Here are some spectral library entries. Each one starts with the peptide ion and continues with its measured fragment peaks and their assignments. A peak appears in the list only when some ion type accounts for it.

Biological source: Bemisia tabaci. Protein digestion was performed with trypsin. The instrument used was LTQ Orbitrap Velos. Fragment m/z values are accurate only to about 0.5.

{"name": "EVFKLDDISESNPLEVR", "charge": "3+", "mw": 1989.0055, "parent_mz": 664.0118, "ms2": [[274.29, 11, "y2"], [307.50, 25, "y5(2+)"], [515.49, 23, "b9-H2O(2+) or y9(2+)"], [613.35, 100, "y5"], [614.41, 35, "y5 iso1"], [623.58, 19, "b11-H2O(2+)"], [632.52, 19, "b11(2+)"], [680.53, 14, "b12-H2O(2+)"], [689.58, 17, "b12(2+)"], [714.36, 6, "b6-H2O"], [727.42, 17, "y6"], [794.63, 10, "b14(2+)"], [814.43, 27, "y7"], [815.37, 11, "y7 iso1"], [829.39, 9, "b7-H2O"], [859.09, 20, "b15(2+)"], [908.55, 7, "b16(2+)"], [1013.44, 8, "y9-NH3"], [1047.40, 6, "b9"]]}
How sure: 99%

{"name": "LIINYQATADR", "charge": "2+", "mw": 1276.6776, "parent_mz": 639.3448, "ms2": [[199.15, 16, "a2"], [227.18, 23, "b2"], [462.34, 36, "y4"], [463.36, 6, "y4 iso1"], [526.32, 95, "y9(2+)"], [533.22, 51, "y5"], [534.35, 11, "y5 iso1"], [582.92, 8, "y10(2+)"], [600.38, 17, "b5-NH3"], [601.41, 4, "b5-NH3 iso1"], [617.25, 37, "b5"], [618.44, 19, "b5 iso1"], [630.50, 66, "precursor-H2O(2+)"], [661.31, 63, "y6"], [662.40, 14, "y6 iso1"], [728.32, 6, "b6-NH3"], [745.39, 14, "b6"], [799.39, 15, "b7-NH3"], [816.48, 12, "b7"], [824.36, 48, "y7"], [825.44, 14, "y7 iso1"], [899.42, 5, "b8-H2O"], [900.44, 8, "b8-NH3"], [917.47, 7, "b8"], [921.36, 5, "y8-NH3"], [938.34, 87, "y8"], [939.37, 27, "y8 iso1"], [971.47, 5, "b9-NH3"], [988.49, 6, "b9"], [1034.38, 8, "y9-NH3"], [1051.35, 100, "y9"], [1052.34, 31, "y9 iso1"], [1103.43, 6, "b10"]]}
How sure: 99%